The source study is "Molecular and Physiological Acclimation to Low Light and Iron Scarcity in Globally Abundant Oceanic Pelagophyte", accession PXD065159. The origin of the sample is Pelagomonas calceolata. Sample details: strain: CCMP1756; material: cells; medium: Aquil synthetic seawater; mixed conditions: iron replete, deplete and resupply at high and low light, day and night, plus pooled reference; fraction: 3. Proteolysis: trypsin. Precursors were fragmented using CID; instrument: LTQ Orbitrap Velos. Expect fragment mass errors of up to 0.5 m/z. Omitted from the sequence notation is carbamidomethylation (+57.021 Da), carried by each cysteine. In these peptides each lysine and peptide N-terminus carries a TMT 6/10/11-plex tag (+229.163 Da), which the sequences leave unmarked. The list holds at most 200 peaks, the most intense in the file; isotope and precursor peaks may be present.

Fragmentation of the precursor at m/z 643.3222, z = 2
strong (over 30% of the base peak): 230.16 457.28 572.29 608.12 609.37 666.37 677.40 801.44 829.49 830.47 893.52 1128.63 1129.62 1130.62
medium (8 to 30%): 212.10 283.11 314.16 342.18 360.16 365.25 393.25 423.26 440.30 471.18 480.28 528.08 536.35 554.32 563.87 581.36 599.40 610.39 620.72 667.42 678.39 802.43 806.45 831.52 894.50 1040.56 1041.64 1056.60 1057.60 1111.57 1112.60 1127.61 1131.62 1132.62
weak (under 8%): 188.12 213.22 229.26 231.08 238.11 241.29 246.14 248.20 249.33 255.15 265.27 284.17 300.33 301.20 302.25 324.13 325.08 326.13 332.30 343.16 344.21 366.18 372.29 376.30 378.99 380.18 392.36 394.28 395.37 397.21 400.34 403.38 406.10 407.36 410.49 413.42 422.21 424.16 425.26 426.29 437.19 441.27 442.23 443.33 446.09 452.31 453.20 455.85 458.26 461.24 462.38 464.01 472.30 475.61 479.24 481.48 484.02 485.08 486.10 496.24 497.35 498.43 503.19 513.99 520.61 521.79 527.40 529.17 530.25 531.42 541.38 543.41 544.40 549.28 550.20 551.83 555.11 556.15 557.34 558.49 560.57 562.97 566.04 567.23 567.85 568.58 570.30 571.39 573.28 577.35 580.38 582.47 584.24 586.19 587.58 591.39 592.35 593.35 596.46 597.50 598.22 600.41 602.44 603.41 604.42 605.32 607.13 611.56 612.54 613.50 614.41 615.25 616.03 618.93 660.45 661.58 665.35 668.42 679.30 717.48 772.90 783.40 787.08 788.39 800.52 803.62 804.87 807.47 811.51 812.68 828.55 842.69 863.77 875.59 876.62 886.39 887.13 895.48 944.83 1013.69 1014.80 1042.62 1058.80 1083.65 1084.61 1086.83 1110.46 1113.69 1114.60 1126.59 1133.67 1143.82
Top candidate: YSEGYPNAR
Match confidence: 0.99
Modified residues: only the fixed ones
Formula: C54[13C]4H85N14[15N]O18
Calculated monoisotopic mass: 1284.6302 Da
Precursor mass error: -0.2 ppm
Bond coverage: 8 of 8
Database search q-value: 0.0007
From protein: Serine hydroxymethyltransferase (PECAL_2P26340, A0A8J2WI69)
Organism: Pelagomonas calceolata
Observed mass: 1284.630 Da
Explained peaks: y2 (246.14), y3 (360.16), y4 (457.28), y6 (677.40), y7 (806.45), y8 (893.52), b1 (393.25), b2 (480.28), b3 (609.37), b4 (666.37), b5 (829.49), b7 (1040.56), b8 (1111.57), y3-H2O (342.18), y4-NH3 (440.30), y7-H2O (788.39), b2-H2O (462.38), b3-H2O (591.39), a1 (365.25), a2 (452.31), a3 (581.36), b1 M+1 (394.28), y4-NH3 M+1 (441.27), y4 M+1 (458.26), b3 M+1 (610.39), b4 M+1 (667.42), y6 M+1 (678.39), y7 M+1 (807.47), b5 M+1 (830.47), y8 M+1 (894.50), b7 M+1 (1041.64), b8 M+1 (1112.60)